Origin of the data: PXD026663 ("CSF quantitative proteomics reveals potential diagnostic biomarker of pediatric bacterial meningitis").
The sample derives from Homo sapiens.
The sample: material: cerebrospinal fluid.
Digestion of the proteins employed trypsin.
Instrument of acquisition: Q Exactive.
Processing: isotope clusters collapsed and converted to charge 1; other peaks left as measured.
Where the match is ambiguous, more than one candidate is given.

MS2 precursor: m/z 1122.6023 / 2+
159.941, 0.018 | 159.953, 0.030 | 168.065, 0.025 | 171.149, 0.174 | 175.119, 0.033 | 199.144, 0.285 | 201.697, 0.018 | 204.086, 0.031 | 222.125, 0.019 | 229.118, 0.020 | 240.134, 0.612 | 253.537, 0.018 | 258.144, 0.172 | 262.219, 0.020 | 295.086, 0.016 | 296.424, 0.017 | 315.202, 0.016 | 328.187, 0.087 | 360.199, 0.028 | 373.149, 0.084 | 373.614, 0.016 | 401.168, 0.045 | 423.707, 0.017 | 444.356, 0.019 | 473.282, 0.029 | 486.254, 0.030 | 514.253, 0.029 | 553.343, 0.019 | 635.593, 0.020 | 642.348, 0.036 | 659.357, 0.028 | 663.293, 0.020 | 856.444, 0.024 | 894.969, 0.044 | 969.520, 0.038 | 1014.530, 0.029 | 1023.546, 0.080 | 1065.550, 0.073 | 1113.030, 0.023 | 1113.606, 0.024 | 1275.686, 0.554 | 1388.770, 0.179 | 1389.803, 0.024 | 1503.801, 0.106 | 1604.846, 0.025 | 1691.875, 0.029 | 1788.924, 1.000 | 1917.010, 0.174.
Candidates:
- VVEKPSTDLPLGTTFWLGQR, confident
Modified residues: none; Molecular formula: C103H162N26O30; Protein: Protein kinase C-binding protein NELL2 (NELL2, Q99435); Position in protein: 175-194; Precursor neutral mass: 2243.190 Da; Order taken from the database: P10-L11, G12-F15, G18-Q19
Annotated peaks:
159.941, 0.018 "?" | 159.953, 0.030 "?" | 168.065, 0.025 "?" | 171.149, 0.174 "a2" | 175.119, 0.033 "y1" | 199.144, 0.285 "b2" | 201.697, 0.018 "?" | 204.086, 0.031 "?" | 222.125, 0.019 "?" | 229.118, 0.020 "int VE" | 240.134, 0.612 "int EK-H2O" | 253.537, 0.018 "?" | 258.144, 0.172 "int EK" | 262.219, 0.020 "?" | 295.086, 0.016 "?" | 296.424, 0.017 "?" | 315.202, 0.016 "?" | 328.187, 0.087 "b3" | 360.199, 0.028 "y3" | 373.149, 0.084 "?" | 373.614, 0.016 "?" | 401.168, 0.045 "int PSTD" | 423.707, 0.017 "?" | 444.356, 0.019 "?" | 473.282, 0.029 "y4" | 486.254, 0.030 "?" | 514.253, 0.029 "int PSTDL" | 553.343, 0.019 "b5" | 635.593, 0.020 "?" | 642.348, 0.036 "?" | 659.357, 0.028 "y5" | 663.293, 0.020 "?" | 856.444, 0.024 "b8" | 894.969, 0.044 "y16++" | 969.520, 0.038 "b9" | 1014.530, 0.029 "y18-H2O++" | 1023.546, 0.080 "y18++" | 1065.550, 0.073 "y9" | 1113.030, 0.023 "?" | 1113.606, 0.024 "parent-H2O++" | 1275.686, 0.554 "y11" | 1388.770, 0.179 "y12" | 1389.803, 0.024 "?" | 1503.801, 0.106 "y13" | 1604.846, 0.025 "y14" | 1691.875, 0.029 "y15" | 1788.924, 1.000 "y16" | 1917.010, 0.174 "y17".